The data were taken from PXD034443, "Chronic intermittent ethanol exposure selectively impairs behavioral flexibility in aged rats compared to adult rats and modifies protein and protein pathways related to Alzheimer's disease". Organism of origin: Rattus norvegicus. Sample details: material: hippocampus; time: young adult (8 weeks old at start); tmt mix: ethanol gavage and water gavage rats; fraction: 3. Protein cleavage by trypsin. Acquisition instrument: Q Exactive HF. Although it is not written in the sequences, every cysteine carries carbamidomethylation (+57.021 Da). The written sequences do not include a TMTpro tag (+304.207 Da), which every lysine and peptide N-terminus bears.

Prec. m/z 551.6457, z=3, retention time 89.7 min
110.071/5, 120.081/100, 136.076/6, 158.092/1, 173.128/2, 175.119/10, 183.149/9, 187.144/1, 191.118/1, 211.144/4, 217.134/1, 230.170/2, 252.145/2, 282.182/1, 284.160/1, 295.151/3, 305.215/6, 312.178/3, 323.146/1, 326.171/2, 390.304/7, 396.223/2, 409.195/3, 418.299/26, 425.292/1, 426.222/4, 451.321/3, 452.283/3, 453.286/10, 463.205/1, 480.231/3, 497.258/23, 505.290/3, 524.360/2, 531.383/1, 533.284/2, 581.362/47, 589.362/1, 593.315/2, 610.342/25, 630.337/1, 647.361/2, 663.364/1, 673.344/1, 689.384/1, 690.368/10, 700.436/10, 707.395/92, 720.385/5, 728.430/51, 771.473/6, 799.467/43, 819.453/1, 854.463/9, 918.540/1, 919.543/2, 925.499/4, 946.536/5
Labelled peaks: [(175.119, "y1 +R"), (312.178, "y2 +H"), (426.222, "y3 +N"), (497.258, "y4 +A"), (610.342, "y5 +L"), (707.395, "y6 +P"), (854.463, "y7 +F"), (925.499, "y8 +A"), (418.299, "b1 +I"), (581.362, "b2 +Y"), (728.430, "b3 +F"), (799.467, "b4 +A"), (946.536, "b5 +F"), (158.092, "y1-NH3"), (295.151, "y2-NH3"), (409.195, "y3-NH3"), (480.231, "y4-NH3"), (593.315, "y5-NH3"), (690.368, "y6-NH3"), (390.304, "a1"), (700.436, "a3"), (771.473, "a4"), (918.540, "a5"), (183.149, "int(PL-CO)"), (211.144, "int(PL)"), (282.182, "int(PLA)"), (323.146, "int(ANH)"), (396.223, "int(PLAN)"), (533.284, "int(PLANH)"), (110.071, "Imm-H"), (120.081, "Imm-F"), (136.076, "Imm-Y"), (305.215, "whole tag"), (919.543, "a5 isotope")]
Proposed peptide: IYFAFPLANHR
Certainty: 0.99
Monoisotopic mass: 1651.9159 Da
Precursor error: -0.4 ppm
Matched intensity: 91%
Backbone bonds with an ion: 10 of 10
Protein match: GPI inositol-deacylase (Pgap1, Q765A7)
Protein positions: 368-378
Observed mass: 1651.915 Da